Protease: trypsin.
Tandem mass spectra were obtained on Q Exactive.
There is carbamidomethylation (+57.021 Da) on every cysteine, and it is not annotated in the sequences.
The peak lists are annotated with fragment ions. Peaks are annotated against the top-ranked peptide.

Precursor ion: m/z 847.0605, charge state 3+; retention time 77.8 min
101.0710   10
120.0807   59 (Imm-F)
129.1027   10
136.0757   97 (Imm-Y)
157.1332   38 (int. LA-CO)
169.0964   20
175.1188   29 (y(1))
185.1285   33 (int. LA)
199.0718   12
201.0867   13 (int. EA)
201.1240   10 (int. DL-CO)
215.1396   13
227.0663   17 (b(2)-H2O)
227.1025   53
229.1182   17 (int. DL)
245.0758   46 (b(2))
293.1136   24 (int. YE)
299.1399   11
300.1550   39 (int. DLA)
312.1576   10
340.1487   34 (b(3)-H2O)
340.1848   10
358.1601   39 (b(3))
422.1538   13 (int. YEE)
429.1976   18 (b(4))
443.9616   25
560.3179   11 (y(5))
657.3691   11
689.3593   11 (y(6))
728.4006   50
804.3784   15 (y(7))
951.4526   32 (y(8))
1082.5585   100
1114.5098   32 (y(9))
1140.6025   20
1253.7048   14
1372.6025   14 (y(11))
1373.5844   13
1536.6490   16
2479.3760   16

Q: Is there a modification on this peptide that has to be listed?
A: None to report.

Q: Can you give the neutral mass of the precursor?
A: 2538.160 Da, where the mass equals 3 times (m/z − 1.00728).

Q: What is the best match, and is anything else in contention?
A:
- EDLAIALDYYEEYFDEAGKER: firm

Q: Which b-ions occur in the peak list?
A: b2, b3 and b4.